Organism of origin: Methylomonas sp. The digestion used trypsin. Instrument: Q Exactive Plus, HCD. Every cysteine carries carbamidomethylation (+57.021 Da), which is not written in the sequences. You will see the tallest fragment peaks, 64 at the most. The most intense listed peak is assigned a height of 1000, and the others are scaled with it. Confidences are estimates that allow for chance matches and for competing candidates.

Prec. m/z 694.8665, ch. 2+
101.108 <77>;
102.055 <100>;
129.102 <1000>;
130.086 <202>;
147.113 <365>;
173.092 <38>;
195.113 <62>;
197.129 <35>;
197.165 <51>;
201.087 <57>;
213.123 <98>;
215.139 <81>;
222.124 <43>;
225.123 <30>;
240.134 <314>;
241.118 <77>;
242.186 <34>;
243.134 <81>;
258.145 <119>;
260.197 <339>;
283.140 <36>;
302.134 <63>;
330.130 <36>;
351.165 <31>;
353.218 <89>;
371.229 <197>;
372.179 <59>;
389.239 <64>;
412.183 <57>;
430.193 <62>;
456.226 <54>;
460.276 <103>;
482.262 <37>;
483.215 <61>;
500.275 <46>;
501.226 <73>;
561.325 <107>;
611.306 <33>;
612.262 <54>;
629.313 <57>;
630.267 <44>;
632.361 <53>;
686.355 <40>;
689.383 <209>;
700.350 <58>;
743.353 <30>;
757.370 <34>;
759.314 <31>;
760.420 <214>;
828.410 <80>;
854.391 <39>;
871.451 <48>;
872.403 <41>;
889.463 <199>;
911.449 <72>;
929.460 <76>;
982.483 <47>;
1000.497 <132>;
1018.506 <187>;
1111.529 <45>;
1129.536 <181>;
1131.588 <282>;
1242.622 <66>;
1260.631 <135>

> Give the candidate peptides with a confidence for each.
{"KELEEAGATAEIK": "99%"}

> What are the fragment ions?
147.113: y1
260.197: y2
389.239: y3
460.276: y4
561.325: y5
632.361: y6
689.383: y7
760.420: y8
889.463: y9
1018.506: y10
1131.588: y11
1260.631: y12
258.145: b2
371.229: b3
500.275: b4
629.313: b5
700.350: b6
757.370: b7
828.410: b8
929.460: b9
1000.497: b10
1129.536: b11
1242.622: b12
129.102: y1-H2O
130.086: y1-NH3
242.186: y2-H2O
871.451: y9-H2O
240.134: b2-H2O
241.118: b2-NH3
353.218: b3-H2O
482.262: b4-H2O
611.306: b5-H2O
911.449: b9-H2O
456.226: b9-H2O^2
982.483: b10-H2O
1111.529: b11-H2O
101.108: a1
686.355: precursor-NH3^2
173.092: int. AT
201.087: int. EA
215.139: int. EL-CO
225.123: int. EL-H2O
243.134: int. EL
302.134: int. TAE
330.130: int. EEA
372.179: int. ELE
102.055: imm(E)

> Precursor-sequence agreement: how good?
We calculate m/z 694.8670, so the error is -0.7 ppm.